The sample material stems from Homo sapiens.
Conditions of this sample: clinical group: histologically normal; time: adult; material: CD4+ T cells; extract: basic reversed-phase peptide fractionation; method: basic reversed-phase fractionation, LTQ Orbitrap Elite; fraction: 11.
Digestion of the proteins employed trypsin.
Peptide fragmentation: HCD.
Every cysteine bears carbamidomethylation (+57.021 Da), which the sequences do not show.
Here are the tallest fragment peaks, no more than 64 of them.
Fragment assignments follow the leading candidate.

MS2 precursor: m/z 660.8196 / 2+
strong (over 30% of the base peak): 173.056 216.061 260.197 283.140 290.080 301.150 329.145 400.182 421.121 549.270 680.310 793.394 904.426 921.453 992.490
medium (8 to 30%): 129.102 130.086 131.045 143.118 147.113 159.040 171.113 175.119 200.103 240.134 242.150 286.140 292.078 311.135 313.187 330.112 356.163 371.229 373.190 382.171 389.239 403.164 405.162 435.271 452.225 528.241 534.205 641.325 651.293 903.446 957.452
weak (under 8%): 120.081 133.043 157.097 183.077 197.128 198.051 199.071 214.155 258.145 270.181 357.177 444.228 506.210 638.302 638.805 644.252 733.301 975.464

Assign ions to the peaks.
147.113 = y1; 260.197 = y2; 389.239 = y3; 549.270 = y4; 680.310 = y5; 793.394 = y6; 921.453 = y7; 992.490 = y8; 159.040 = b1; 216.061 = b2; 329.145 = b3; 400.182 = b4; 528.241 = b5; 641.325 = b6; 129.102 = y1-H2O; 130.086 = y1-NH3; 371.229 = y3-H2O; 903.446 = y7-H2O; 904.426 = y7-NH3; 452.225 = y7-H2O++; 975.464 = y8-NH3; 198.051 = b2-H2O; 311.135 = b3-H2O; 382.171 = b4-H2O; 131.045 = a1; 301.150 = a3; 143.118 = int GL-CO; 171.113 = int GL; 200.103 = int AQ; 214.155 = int QL-CO; 242.150 = int QL; 290.080 = int CE; 292.078 = int MC; 313.187 = int LAQ; 373.190 = int QLM; 403.164 = int CEL; 405.162 = int LMC; 421.121 = int MCE; 444.228 = int AQLM; 534.205 = int LMCE; 133.043 = immonium C(cam)

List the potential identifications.
[Carbamyl]-DGLAQLMCELK, probability 99%

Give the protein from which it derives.
Bifunctional epoxide hydrolase 2 (EPHX2, P34913), residues 134 to 144.

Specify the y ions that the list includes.
y1, y2, y3, y4, y5, y6, y7 and y8.

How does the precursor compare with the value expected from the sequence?
Error +2.5 ppm vs. calculated m/z 660.8180.